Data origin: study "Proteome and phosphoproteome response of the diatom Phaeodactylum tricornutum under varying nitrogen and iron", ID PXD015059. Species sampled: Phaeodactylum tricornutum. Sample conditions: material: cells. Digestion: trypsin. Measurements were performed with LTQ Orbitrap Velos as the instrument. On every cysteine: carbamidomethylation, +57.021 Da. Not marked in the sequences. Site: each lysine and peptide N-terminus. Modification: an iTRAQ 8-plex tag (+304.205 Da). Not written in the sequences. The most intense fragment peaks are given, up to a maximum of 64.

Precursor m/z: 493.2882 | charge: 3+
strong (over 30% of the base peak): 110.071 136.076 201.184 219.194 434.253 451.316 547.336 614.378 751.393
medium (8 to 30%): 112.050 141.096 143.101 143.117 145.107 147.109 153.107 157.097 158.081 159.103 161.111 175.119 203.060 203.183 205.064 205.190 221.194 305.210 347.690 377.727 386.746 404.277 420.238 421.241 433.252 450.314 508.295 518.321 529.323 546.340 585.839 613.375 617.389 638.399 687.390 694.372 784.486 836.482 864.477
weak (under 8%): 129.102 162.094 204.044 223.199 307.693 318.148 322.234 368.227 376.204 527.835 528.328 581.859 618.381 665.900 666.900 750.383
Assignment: ELM[Oxidation]GLYK
ID confidence: 99%
Close rivals: n/a
Formula: C53[13C]14H112N14[15N]2O18S | Calculated mass: 1476.8472 Da | Precursor mass error: -3.0 ppm | Protein match: ATP synthase subunit O, mitochondrial (PTTT1_LOCUS46706, A0A8J9SHL9) | Protein's organism: Phaeodactylum tricornutum
Ions assigned: y1 = 451.32; y2 = 614.38; b4 = 751.39; b2 = 547.34; imm(Y) = 136.08; b1 = 434.25; tag ion = 305.21; b3 = 694.37; y4 = 784.49; b4-CH4SO = 687.39; b5 = 864.48; b2-H2O = 529.32; int M[Oxidation]G = 205.06; a5 = 836.48; int LM[Oxidation]G = 318.15; y2^2+ = 307.69